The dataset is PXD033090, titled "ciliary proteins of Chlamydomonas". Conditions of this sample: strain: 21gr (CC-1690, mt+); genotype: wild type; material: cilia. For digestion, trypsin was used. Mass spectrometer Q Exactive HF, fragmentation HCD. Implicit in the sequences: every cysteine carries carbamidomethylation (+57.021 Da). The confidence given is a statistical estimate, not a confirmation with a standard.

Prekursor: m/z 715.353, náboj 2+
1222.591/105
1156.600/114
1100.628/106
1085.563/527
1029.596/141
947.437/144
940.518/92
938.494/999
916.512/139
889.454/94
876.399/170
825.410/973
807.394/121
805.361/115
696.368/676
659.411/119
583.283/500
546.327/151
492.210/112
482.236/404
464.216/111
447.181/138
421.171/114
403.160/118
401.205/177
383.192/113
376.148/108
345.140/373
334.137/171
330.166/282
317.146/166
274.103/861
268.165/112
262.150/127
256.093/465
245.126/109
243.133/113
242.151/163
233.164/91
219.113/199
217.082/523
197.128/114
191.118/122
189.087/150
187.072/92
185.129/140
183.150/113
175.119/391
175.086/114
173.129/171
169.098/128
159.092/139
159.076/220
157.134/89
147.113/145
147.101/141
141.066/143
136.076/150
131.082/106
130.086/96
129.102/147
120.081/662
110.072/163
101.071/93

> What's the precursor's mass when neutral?
In daltons, 1428.691, from (m/z − 1.00728) × 2.

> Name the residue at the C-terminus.
R = arginine.

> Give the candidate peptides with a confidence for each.
1) ASDAFLELTGYSR [99%]

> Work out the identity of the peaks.
120.081 (immonium F), 131.082 (a2), 136.076 (immonium Y), 141.066 (b2-H2O), 159.076 (b2), 175.119 (y1), 187.072 (int DA), 191.118 (int AF-CO), 219.113 (int AF), 243.133 (int LE), 245.126 (y2-NH3), 256.093 (b3-H2O), 262.150 (y2), 274.103 (b3), 317.146 (a4), 334.137 (int DAF), 345.140 (b4), 401.205 (int ELTG), 421.171 (int SDAF), 464.216 (a5), 482.236 (y4), 492.210 (b5), 583.283 (y5), 696.368 (y6), 807.394 (y7-H2O), 825.410 (y7), 938.494 (y8), 1085.563 (y9), 1156.600 (y10)

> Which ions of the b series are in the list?
b2, b3, b4 and b5.

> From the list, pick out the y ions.
y1, y2, y4, y5, y6, y7, y8, y9 and y10.

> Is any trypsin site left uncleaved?
No missed cleavages.

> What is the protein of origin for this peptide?
Phototropin (PHOT, Q8LPD9), residues 230 to 242.